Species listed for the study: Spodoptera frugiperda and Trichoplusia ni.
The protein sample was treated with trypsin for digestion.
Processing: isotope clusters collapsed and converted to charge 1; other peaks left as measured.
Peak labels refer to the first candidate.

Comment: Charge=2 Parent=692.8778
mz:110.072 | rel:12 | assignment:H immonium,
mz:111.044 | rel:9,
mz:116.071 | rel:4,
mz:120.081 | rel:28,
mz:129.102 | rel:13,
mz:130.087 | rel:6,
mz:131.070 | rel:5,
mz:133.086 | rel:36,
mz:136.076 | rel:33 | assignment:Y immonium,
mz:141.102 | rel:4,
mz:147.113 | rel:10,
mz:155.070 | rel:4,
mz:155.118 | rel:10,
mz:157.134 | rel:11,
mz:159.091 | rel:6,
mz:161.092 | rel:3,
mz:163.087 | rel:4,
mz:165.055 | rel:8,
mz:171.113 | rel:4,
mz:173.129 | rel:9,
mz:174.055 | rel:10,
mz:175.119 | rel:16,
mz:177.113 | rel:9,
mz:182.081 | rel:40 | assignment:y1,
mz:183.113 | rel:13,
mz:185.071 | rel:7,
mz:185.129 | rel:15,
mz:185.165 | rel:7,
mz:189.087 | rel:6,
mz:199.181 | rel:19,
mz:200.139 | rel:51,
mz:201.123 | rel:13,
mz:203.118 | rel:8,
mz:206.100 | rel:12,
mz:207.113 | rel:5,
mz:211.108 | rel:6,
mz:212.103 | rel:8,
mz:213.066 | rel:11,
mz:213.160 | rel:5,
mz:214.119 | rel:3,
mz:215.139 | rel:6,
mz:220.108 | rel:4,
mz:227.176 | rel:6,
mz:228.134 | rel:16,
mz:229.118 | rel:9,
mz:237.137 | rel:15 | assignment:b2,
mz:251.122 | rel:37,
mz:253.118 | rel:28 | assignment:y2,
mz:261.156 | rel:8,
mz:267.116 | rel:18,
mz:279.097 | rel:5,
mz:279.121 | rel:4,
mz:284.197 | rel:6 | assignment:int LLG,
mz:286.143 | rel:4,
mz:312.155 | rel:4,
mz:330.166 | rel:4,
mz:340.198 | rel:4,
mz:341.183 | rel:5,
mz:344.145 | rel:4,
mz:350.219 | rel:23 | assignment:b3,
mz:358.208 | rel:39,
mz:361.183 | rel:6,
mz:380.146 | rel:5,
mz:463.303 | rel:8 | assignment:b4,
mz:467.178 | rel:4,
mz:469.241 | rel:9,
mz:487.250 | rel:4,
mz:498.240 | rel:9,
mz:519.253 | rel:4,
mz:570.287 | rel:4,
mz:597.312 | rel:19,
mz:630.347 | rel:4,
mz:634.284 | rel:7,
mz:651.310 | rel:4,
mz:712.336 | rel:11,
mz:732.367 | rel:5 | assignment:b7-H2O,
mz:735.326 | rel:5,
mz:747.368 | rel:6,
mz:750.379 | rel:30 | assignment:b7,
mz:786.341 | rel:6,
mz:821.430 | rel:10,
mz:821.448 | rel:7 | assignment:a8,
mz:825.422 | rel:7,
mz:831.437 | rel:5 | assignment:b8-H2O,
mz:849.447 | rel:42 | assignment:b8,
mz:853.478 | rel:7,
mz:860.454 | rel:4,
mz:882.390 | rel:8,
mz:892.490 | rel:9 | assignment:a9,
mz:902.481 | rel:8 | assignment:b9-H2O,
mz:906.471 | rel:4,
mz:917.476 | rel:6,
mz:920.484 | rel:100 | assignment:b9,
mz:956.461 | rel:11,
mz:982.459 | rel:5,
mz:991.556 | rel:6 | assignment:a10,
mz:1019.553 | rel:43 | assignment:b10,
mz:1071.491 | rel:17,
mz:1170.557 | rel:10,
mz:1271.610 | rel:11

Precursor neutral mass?
From (m/z − 1.00728) × 2 we get 1383.741 Da.

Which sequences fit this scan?
VHLLGDDVAVIAY
ID confidence: confident

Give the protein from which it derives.
calcium/calmodulin-dependent protein kinase (LOC118261989, A0A2H1VUL8, Spodoptera frugiperda), residues 459 to 471.

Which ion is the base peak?
The ion b9 accounts for m/z 920.484: the first 9 residues (VHLLGDDVA), charge 1+.

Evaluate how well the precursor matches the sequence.
The theoretical m/z is 692.8772, which gives an error of +0.9 ppm.